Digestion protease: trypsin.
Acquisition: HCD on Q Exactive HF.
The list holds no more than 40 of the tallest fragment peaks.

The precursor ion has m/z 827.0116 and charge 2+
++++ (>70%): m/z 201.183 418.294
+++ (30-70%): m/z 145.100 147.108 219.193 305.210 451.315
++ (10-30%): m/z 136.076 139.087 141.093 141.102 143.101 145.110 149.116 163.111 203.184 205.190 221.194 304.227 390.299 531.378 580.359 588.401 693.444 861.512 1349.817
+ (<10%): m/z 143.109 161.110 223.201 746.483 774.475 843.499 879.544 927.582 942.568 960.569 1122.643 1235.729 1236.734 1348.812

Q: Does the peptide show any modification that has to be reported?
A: Yes, this peptide carries an iTRAQ 8-plex tag on the N-terminus and an iTRAQ 8-plex tag on K9.

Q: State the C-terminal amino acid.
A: That is lysine (K).

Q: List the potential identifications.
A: [iTRAQ8plex]-ILGWSVLEK[iTRAQ8plex] - 0.99

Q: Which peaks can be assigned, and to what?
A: 451.315 is y1; 580.359 is y2; 693.444 is y3; 879.544 is y5; 1122.643 is y7; 1235.729 is y8; 418.294 is b1; 531.378 is b2; 588.401 is b3; 774.475 is b4; 861.512 is b5; 960.569 is b6; 843.499 is b5-H2O; 942.568 is b6-H2O; 390.299 is a1; 746.483 is a4; 305.210 is intact tag; 1236.734 is y8 13C